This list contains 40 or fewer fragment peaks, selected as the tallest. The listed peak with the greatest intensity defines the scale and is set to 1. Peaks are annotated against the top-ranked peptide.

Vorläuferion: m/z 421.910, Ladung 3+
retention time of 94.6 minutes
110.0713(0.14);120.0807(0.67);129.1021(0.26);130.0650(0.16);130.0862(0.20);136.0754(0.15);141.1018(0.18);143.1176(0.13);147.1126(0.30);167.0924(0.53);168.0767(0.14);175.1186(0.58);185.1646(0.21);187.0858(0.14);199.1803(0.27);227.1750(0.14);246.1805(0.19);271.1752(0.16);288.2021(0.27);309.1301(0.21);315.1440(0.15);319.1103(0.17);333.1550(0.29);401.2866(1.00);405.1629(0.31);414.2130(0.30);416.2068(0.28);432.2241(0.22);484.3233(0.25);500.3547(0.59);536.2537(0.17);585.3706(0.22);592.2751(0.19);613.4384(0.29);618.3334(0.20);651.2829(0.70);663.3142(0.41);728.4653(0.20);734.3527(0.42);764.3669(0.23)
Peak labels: y1 +R at 175.12, y2 +I at 288.20, y3 +I at 401.29, y4 +V at 500.35, y5 +L at 613.44, y6 +D at 728.47, b2 +H(+57.02)N at 309.13, b4 +NL at 536.25, b5 +D at 651.28, b6 +L at 764.37, b7++ +V at 432.22, y2-NH3 at 271.18, b3-H2O at 405.16, a1 at 167.09, int. II-CO at 199.18, int. II at 227.18, H immonium at 110.07
Possible peptides:
- H(+57.02)NNLDLVIIR (prob. 40%)
- (+57.02)-HNNLDLVIIR (prob. 35%)
Positional isomers that this scan does not fully resolve.

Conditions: organism=Mus musculus. The sample: genotype: wild type. Enzyme: trypsin. The fragmentation method was HCD, and the measurements were made on Q Exactive Plus.